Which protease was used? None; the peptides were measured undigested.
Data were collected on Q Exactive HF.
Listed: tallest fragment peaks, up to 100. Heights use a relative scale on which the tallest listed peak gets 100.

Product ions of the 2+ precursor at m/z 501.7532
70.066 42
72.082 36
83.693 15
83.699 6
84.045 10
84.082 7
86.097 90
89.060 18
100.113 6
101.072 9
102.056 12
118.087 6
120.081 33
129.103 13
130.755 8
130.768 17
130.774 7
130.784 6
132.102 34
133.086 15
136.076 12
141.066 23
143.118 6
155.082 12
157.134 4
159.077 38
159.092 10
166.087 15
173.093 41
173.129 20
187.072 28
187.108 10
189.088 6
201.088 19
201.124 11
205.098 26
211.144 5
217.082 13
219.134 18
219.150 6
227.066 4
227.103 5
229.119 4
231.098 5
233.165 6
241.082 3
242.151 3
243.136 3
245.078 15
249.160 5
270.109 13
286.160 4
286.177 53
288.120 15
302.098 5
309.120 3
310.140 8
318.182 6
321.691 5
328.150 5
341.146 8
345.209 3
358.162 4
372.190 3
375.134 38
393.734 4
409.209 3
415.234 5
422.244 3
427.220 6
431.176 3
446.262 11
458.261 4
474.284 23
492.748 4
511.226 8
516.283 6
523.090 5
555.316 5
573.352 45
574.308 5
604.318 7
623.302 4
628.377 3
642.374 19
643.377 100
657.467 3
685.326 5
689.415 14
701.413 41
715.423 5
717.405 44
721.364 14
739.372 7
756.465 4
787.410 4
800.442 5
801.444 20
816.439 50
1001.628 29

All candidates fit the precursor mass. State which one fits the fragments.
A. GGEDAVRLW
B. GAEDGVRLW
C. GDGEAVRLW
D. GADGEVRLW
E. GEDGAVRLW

(E)
b and y ion matches: 5 for A, 5 for B, 5 for C, 5 for D and 9 for E.

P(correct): 99%
Interpreted peaks: y1 (205.10); y2 (318.18); y3 (474.28); y4 (573.35); y6 (701.41); y7 (816.44); b2 (187.07); b3 (302.10); b7 (685.33); a2 (159.08); prec-H2O^2 (492.75); V immonium (72.08); E-H2O immonium (84.05); L/I immonium (86.10); E immonium (102.06); W immonium (159.09)